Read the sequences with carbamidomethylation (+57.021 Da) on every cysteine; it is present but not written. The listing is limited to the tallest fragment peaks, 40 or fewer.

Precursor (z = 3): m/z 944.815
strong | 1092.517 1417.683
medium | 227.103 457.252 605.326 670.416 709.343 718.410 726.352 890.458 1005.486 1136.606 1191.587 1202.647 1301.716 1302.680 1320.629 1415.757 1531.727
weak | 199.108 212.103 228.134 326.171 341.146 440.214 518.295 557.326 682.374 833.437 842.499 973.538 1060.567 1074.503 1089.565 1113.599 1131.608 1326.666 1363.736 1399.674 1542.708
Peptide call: SKLDLITAMSAAVNPEVSDGDLSTIER, 0.99
Mods: none
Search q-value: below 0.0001
From protein: Dihydroxy-acid dehydratase (ilvD, Q0RAS3)
Protein's organism: Frankia alni
Precursor neutral mass: 2831.423 Da
Order not fixed by the main ion series: S1-L5, T7-A8, T24-R27
Peak assignments: {"518.295": "y4", "605.326": "y5 +S", "718.410": "y6 +L", "833.437": "y7 +D", "890.458": "y8 +G", "1005.486": "y9 +D", "1092.517": "y10 +S", "1191.587": "y11 +V", "1320.629": "y12 +E", "1417.683": "y13 +P", "709.343": "y13^2", "1531.727": "y14 +N", "557.326": "b5", "670.416": "b6 +I", "842.499": "b8 +TA", "973.538": "b9 +M", "1060.567": "b10 +S", "1131.608": "b11 +A", "1202.647": "b12 +A", "1301.716": "b13 +V", "1415.757": "b14 +N", "1074.503": "y10-H2O", "1399.674": "y13-H2O", "199.108": "b2-NH3", "1113.599": "b11-H2O", "212.103": "int NP", "227.103": "int PE", "326.171": "int PEV", "341.146": "int NPE", "440.214": "int VNPE"}

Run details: Sample organism: Frankia alni ACN14a. Conditions of this sample: strain: ACN14a. Protease used: trypsin. Instrument of acquisition: Q Exactive.